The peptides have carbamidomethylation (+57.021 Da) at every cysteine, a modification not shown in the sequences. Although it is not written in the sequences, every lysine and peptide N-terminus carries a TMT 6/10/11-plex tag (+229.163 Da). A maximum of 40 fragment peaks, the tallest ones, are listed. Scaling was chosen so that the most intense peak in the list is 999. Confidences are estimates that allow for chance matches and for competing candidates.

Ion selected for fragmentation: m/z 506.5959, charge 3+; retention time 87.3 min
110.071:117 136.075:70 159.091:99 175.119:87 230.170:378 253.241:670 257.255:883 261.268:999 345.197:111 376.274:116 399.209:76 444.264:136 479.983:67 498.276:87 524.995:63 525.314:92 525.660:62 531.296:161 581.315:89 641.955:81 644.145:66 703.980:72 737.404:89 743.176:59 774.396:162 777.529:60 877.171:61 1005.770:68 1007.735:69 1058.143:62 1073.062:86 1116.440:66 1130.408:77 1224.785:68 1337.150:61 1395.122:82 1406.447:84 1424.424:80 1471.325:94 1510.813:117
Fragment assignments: y1 at 175.119, y3 at 399.209, y4 at 498.276, b1 at 345.197, b2 at 444.264, b3 at 531.296, b5 at 774.396, y5-64 at 581.315, y7-64 at 737.404, imm H at 110.071, imm W at 159.091, intact tag at 230.170
Ranking: {"DVSWGVM(ox)VSHR": "very strong, 99%"}
PTMs: oxidation on M7 | Elemental formula: C63[13C]4H105N18[15N]O19S | Theoretical neutral mass: 1516.7659 Da | Mass error: -0.0 ppm | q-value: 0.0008 | Precursor neutral mass: 1516.766 Da

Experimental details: organism=Mytilus galloprovincialis. Mediterranean mussels were exposed for 7 and 28 days to seawater (control), an acetone solvent control, or 10 µg/L of the flame retardant TDCPP, and their gill proteomes were compared. Gill protein pools from the six treatments were labelled with TMT 6-plex, with one pool per treatment in each of three multiplexed experiments. Each experiment was split into eight high-pH reversed-phase fractions. Sample conditions: run type: fraction series; material: gills; mixed conditions: control, solvent control (acetone) and TDCPP 10 µg/L at 7 and 28 days; extract: high pH reversed-phase peptide fraction; fraction: fraction 6. Proteins were cut into peptides with trypsin. Recorded on LTQ Orbitrap Elite.